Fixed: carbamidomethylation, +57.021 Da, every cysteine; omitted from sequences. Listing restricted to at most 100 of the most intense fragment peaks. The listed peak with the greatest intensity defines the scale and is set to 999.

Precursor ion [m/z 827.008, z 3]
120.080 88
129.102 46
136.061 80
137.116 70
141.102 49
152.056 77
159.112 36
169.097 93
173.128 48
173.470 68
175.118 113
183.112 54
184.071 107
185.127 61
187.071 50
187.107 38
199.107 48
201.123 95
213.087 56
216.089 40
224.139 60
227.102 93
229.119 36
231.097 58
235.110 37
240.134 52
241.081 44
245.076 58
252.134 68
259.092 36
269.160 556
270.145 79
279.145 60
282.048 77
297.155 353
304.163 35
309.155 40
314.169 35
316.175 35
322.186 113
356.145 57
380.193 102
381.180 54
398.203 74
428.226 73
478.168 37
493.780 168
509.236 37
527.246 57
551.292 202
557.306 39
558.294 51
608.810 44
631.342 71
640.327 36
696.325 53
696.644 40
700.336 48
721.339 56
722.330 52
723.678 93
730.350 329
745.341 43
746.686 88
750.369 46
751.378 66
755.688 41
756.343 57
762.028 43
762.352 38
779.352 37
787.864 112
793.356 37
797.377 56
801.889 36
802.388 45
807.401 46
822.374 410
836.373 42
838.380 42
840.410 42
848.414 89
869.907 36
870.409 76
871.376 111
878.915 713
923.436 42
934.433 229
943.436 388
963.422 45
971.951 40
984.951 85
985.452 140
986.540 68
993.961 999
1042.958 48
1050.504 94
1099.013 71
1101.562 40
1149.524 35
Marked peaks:
ion	m/z
y1	175.118
b2-H3PO4	184.071
int. DL-CO	201.123
int. TE-H2O	213.087
int. DL	229.119
int. TE	231.097
int. ED	245.076
b2	282.048
b3-H3PO4	297.155
y4++	316.175
b4-H3PO4	398.203
y6-H2O++	428.226
b4-H2O	478.168
y7++	493.780
b5-H3PO4	527.246
y8++	551.292
y9++	608.810
y4	631.342
b6-H3PO4	640.327
y11-H2O++	721.339
y11++	730.350
y12-NH3++	779.352
y12++	787.864
y13-H3PO4++	822.374
y13++	871.376
y14-H3PO4++	878.915
y15-H3PO4++	943.436
y7	986.540
y16-H3PO4++	993.961
y16++	1042.958
y17-H3PO4++	1050.504
y8	1101.562
Ranked matches: {"NS[Phospho]ITEIS[Phospho]DNEDDLLEYHRR": 0.99}
Calculated monoisotopic mass: 2478.0101 Da
Explained intensity: 53%
From protein: Pleckstrin homology-like domain family B member 1 (PHLDB1, Q86UU1)
Species: Homo sapiens
Order not fixed by the main ion series: N1-S2, T4-I6, N9-E10, L13-E15, Y16-R18

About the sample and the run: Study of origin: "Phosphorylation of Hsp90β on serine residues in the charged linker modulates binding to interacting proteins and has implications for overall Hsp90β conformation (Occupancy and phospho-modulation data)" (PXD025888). Taxon: Homo sapiens. The instrument used was Orbitrap Fusion.